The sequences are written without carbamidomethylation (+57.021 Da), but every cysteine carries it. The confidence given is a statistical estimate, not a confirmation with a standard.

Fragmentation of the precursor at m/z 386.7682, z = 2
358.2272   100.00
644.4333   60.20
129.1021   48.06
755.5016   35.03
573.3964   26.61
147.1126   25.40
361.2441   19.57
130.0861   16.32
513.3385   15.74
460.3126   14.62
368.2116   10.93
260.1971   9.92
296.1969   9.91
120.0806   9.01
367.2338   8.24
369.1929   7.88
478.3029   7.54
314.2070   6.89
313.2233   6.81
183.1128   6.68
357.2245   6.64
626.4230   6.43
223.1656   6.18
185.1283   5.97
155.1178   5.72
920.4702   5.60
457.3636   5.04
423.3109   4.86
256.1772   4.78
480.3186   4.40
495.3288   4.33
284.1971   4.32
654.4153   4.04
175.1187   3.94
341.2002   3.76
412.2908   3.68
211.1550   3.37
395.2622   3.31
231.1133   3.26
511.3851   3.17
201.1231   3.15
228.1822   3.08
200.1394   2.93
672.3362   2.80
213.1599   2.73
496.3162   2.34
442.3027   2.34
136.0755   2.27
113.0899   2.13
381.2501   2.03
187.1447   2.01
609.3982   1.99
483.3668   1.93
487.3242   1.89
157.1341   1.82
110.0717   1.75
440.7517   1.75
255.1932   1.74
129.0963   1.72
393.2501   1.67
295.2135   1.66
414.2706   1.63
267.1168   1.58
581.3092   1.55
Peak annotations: 147.1126 [y1], 260.1971 [y2], 361.2441 [y3], 460.3126 [y4], 573.3964 [y5], 644.4333 [y6], 200.1394 [b2], 313.2233 [b3], 412.2908 [b4], 513.3385 [b5], 626.4230 [b6], 129.1021 [y1-H2O], 130.0861 [y1-NH3], 442.3027 [y4-H2O], 314.2070 [y6-NH3++], 183.1128 [b2-NH3], 295.2135 [b3-H2O], 296.1969 [b3-NH3], 395.2622 [b4-NH3], 495.3288 [b5-H2O], 496.3162 [b5-NH3], 609.3982 [b6-NH3], 157.1341 [internal AI-CO], 185.1283 [internal AI], 201.1231 [internal VT], 213.1599 [internal IV], 284.1971 [internal AIV]
Putative peptide: KAIVTLK
Estimated probability: 0.99
Mods: none; Elemental formula: C36H69N9O9; Explained intensity: 53%; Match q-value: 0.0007; Measured neutral mass: 771.522 Da

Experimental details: Digestion was done with trypsin. Mass spectrometer used: Orbitrap Exploris 480.